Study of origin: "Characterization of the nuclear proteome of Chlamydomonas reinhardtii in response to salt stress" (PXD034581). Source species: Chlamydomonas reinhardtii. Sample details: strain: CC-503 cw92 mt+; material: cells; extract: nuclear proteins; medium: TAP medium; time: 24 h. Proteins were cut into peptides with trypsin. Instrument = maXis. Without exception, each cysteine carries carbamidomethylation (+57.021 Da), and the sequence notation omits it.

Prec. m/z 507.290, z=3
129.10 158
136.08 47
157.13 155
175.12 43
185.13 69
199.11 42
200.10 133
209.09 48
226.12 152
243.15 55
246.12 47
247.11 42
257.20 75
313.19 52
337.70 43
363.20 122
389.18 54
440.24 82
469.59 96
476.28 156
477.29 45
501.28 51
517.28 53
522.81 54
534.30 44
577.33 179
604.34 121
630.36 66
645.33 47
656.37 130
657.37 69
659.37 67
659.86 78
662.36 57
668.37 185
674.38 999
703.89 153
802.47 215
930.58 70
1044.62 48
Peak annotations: 674.38 y6, 802.47 y7, 668.37 y11++, 577.33 y5, 476.28 y4, 157.13 a2, 703.89 y12++, 200.10 int. AQ, 656.37 y6-H2O, 363.20 y3, 604.34 y10++, 659.86 y11-NH3++, 257.20 int. KK, 930.58 y8, 657.37 y6-NH3, 185.13 b2, 659.37 y11-H2O++, 243.15 int. NK, 522.81 y9++, 313.19 b3, 501.28 precursor-H2O+++, 1044.62 y9, 136.08 imm. Y, 534.30 int. YNKK, 337.70 y6++, 175.12 y1, 199.11 int. PT
Shortlist:
1) LAQYNKKPTLTSR, 99%
Elemental formula: C67H114N20O20; Share of listed intensity explained: 78%; Backbone bonds with an ion: 11 of 12; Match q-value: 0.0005; Species: Chlamydomonas reinhardtii; Measured neutral mass: 1518.848 Da; Residues the ladder does not order: T11-S12